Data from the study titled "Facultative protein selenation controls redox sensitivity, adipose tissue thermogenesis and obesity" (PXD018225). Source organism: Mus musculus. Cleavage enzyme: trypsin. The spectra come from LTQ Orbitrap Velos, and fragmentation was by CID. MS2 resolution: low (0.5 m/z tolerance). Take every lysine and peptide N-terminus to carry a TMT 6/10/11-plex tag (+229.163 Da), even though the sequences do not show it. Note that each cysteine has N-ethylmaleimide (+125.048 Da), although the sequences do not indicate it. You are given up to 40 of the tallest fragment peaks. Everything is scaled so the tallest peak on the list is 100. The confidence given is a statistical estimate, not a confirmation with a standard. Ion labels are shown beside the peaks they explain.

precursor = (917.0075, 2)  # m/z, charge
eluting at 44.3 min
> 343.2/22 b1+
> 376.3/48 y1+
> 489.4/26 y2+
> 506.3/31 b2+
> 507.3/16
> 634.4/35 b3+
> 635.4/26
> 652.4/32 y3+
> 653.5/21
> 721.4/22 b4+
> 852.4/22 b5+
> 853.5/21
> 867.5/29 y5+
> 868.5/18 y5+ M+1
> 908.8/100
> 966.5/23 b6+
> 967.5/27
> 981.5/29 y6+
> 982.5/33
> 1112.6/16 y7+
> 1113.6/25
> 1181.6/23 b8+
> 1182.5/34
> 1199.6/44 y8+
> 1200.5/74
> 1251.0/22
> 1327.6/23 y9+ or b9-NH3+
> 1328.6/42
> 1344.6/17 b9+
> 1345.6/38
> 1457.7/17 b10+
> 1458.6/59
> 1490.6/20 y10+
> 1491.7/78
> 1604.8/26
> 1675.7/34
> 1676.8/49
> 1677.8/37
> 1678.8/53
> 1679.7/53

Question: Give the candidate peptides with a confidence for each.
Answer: {"LYQSMNSQYLK": "high"}

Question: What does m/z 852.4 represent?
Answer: m/z: 852.4 | Ion: b5+ | Description: the first 5 residues (LYQSM), charge 1+

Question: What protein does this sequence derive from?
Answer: Lysosomal protective protein (Ctsa, P16675), residues 367 to 377.

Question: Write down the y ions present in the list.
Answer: y1, y2, y3, y5, y6, y7, y8 and y10.

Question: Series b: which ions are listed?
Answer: b1, b2, b3, b4, b5, b6, b8, b9 and b10.